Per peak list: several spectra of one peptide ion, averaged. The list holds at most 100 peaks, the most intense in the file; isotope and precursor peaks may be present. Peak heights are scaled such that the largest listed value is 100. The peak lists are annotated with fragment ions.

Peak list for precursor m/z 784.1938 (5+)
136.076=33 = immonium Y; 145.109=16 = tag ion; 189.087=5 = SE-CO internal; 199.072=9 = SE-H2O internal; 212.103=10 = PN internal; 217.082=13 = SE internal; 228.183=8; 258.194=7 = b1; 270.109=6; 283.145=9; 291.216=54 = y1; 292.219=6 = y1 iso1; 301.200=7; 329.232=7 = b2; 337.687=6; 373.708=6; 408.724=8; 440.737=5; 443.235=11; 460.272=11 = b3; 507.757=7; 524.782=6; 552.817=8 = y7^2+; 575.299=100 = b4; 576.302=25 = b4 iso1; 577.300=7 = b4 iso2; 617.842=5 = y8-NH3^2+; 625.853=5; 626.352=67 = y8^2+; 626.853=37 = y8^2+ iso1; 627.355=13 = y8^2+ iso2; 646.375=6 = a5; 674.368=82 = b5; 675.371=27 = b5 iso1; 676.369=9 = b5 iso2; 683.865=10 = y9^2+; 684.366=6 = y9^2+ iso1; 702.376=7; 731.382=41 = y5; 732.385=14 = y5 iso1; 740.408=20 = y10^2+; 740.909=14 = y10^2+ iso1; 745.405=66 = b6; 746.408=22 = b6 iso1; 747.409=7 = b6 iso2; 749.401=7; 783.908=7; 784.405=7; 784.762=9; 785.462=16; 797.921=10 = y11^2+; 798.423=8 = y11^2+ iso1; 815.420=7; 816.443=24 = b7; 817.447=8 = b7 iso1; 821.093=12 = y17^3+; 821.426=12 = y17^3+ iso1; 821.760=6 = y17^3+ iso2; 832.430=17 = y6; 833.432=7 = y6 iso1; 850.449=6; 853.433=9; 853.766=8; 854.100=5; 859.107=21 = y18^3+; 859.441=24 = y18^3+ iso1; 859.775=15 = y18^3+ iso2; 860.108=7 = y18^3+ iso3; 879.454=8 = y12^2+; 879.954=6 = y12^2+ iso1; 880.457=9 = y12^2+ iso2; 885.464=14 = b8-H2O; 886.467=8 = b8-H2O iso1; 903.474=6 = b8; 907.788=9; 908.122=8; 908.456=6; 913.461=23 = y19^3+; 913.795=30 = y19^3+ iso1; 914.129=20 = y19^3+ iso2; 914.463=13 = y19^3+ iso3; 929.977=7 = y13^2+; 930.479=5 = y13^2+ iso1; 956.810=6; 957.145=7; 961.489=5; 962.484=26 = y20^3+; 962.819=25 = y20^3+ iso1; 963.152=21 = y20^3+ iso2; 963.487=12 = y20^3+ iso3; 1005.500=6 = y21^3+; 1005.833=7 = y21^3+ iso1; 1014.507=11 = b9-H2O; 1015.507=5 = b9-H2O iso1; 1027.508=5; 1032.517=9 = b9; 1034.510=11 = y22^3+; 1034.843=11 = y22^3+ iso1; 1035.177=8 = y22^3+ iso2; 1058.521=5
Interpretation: [iTRAQ4plex]-IAMDVAASEFYNSENK[iTRAQ4plex]TYDLDFK[iTRAQ4plex]TPNNDK[iTRAQ4plex]
Reliability: 99%
Matched intensity: 85%; Source protein: Enolase (ENO, Q8IJN7); Position in protein: 250-278; Protein's organism: Plasmodium falciparum

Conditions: The sample was obtained from Plasmodium falciparum. For these spectra the fragmentation method was HCD.